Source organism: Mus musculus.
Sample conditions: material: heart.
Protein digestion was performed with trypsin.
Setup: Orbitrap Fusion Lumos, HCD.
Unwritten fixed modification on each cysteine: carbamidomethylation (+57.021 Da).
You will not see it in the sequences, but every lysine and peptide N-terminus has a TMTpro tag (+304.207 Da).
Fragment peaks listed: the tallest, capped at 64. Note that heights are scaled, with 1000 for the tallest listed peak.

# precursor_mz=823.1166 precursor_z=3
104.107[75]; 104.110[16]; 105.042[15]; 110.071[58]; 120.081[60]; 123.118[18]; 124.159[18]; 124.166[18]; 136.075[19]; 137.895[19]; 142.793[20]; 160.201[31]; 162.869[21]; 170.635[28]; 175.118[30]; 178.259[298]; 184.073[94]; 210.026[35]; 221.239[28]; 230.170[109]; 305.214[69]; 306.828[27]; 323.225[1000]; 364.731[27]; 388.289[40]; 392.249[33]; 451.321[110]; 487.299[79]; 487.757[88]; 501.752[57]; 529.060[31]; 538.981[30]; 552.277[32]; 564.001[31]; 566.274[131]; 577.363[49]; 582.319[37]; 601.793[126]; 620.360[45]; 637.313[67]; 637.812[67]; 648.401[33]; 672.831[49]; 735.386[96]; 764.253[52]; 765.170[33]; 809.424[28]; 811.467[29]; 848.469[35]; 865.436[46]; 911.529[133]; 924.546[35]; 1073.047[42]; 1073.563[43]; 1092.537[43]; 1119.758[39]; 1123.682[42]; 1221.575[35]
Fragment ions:
  175.118 y1 +R
  487.299 y4 +LAQ
  911.529 y8
  1123.682 y10 +VL
  582.319 b2 +NY
  865.436 b5 +PEG
  501.752 b6²⁺ +H
  566.274 b7²⁺ +Q(deam)
  601.793 b8²⁺ +A
  637.313 b9²⁺ +A
  672.831 b10²⁺ +A
  110.071 imm H
  136.075 imm Y
  305.214 tag ion
  637.812 b9²⁺ 13C
Plausible peptides:
  NYPEGHQ(deam)AAAVLPVLDLAQR: 0.99
Modified residues: deamidation on Q7 | Formula: C104[13C]7H176N28[15N]2O33 | Precursor error: +3.6 ppm | Cleavages seen: 10 of 19 | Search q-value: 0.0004 | Source protein: NADH dehydrogenase [ubiquinone] flavoprotein 2, mitochondrial (Ndufv2, Q9D6J6) | Position in protein: 68-87 | Protein's organism: Mus musculus